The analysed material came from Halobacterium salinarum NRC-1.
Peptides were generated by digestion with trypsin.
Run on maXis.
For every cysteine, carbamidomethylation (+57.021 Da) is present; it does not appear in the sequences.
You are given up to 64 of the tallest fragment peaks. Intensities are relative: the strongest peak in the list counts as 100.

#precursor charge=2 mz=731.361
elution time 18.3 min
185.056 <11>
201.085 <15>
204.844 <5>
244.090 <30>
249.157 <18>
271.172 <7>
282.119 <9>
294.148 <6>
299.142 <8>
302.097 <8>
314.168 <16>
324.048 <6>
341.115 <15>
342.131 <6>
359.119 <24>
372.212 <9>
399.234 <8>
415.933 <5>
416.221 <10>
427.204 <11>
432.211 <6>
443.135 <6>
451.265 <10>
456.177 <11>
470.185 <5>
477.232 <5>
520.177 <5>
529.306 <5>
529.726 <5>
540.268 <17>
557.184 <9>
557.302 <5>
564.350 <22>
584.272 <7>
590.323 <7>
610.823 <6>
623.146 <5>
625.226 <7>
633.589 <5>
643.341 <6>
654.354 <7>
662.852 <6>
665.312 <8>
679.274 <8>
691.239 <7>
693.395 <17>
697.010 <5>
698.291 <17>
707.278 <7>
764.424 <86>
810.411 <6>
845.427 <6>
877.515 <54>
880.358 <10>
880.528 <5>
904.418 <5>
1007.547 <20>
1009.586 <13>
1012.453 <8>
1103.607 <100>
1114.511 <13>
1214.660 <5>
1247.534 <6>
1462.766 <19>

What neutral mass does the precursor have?
1460.707 Da, where the mass equals 2 times (m/z − 1.00728).

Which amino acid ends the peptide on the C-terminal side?
That is arginine (R).

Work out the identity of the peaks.
y3 +YIR = 451.27, y4 +L = 564.35, y5 +E = 693.40, y6 +A = 764.42, y7 +L = 877.52, y9 +PE = 1103.61, b3 +GAD = 244.09, b4 +D = 359.12, b5 +P = 456.18, b7 +EL = 698.29, y2-NH3 = 271.17, b4-H2O = 341.12, b9-H2O = 880.36, int. AE = 201.09, int. ADD = 302.10, int. ELA = 314.17, int. DPE = 342.13, int. AELY = 477.23, int. PELAE = 540.27

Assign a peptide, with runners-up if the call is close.
1. GADDPELAELYIR	99%

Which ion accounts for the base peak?
Peak at m/z 1103.607, assigned y9: the last 9 residues (PELAELYIR), charge 1+.

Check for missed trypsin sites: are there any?
It has none.

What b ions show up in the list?
b3, b4, b5 and b7.

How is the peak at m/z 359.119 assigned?
Ion b4 is the peak at m/z 359.119: the first 4 residues (GADD), charge 1+.